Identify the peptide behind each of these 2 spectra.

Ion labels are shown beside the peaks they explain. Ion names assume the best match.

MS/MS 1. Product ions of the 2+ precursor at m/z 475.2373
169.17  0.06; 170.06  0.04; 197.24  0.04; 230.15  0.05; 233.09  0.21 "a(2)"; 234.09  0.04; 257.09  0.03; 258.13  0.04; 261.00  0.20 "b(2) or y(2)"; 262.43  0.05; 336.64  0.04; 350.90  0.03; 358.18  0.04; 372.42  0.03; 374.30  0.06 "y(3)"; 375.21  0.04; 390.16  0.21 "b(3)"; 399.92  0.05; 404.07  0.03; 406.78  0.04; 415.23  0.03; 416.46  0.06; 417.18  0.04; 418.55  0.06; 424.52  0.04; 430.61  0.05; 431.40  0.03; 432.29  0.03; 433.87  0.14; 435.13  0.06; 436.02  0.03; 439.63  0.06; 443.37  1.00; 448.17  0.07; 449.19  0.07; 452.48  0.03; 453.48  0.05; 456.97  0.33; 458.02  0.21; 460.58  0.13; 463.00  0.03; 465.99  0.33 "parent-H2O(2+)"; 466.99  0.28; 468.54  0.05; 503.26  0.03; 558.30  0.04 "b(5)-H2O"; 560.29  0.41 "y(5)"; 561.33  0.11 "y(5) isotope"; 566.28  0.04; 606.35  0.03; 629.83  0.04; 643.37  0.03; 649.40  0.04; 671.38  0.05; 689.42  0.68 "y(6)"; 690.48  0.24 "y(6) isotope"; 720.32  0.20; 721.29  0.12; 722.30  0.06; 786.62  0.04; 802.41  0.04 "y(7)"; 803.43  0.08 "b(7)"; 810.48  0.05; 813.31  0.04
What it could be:
1) M(+15.99)LEEGINK, 98%

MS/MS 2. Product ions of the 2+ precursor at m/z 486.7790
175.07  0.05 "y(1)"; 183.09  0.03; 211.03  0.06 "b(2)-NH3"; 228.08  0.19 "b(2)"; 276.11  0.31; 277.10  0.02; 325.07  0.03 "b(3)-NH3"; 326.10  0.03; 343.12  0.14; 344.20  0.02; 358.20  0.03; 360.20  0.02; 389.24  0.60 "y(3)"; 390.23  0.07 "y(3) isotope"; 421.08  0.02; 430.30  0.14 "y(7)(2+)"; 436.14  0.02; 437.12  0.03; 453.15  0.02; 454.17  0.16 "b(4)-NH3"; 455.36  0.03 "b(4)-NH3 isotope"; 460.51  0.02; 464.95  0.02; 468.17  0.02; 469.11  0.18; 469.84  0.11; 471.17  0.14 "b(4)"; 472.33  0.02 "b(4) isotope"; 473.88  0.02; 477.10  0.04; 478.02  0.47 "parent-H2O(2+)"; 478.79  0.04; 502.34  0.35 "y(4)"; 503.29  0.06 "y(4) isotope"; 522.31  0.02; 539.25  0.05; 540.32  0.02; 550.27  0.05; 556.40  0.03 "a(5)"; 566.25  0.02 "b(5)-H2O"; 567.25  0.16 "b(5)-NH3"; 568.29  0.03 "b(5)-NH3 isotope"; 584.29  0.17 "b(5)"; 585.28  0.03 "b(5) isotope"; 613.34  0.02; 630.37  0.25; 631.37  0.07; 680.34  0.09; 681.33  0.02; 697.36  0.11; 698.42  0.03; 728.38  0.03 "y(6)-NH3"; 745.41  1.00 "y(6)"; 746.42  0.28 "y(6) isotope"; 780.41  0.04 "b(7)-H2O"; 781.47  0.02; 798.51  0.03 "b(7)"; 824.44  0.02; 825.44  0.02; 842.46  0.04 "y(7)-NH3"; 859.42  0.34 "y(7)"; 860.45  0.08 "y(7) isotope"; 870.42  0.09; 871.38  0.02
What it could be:
1) LNNEITLR, 90%
2) LNNEILTR, 5%
The peaks leave doubt about the order of one residue pair.

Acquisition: Proteins were subjected to digestion with trypsin. The peptide ions were fragmented by CID; the mass spectrometer was LTQ Orbitrap Velos. Fragment m/z values are accurate only to about 0.5.